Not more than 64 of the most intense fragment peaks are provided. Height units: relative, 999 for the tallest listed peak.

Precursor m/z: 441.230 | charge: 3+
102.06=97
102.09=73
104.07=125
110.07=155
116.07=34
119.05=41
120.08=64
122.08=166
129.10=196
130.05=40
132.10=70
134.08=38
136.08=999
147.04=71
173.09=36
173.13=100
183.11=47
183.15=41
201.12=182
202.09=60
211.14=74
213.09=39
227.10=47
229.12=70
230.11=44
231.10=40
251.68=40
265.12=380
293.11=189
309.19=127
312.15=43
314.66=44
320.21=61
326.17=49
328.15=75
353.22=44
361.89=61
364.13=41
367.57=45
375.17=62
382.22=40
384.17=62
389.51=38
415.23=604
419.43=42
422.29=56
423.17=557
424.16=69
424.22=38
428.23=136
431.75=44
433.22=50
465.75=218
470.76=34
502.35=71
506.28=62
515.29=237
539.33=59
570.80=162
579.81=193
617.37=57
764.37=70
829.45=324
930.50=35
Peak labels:
102.06  Imm-E
136.08  Imm-Y
201.12  y(2)-NH3
213.09  int. PD
229.12  int. EV
251.68  y(4)^2
265.12  a(2)
293.11  b(2)
309.19  y(5)^2
415.23  y(7)^2
465.75  y(8)^2
502.35  y(4)
506.28  y(9)-H2O^2
515.29  y(9)^2
570.80  y(10)-H2O^2
579.81  y(10)^2
617.37  y(5)
829.45  y(7)
930.50  y(8)
Best candidate: YEVTPDDKRKA
Confidence: 99%
Runners-up: none found
Modified residues: none
Elemental formula: C57H92N16O20
Calculated mass: 1320.6674 Da
Intensity explained: 55%
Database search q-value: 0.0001
Protein: G protein-coupled receptor kinase 6 (GRK6, P43250)
Position in protein: 90-100
Neutral mass: 1320.668 Da
Order taken from the database: P5-D6, K8-A11

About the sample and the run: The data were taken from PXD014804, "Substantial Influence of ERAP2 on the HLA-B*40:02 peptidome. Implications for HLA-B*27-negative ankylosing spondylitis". Sample: Homo sapiens. The sample: strain: HMy2.C1R transfected with HLA-B*40:02; material: B lymphoblastoid cells; extract: HLA class I-bound peptides (W6/32 immunoaffinity, acid elution). Undigested sample; no protease applied. The spectra come from Q Exactive, and fragmentation was by HCD.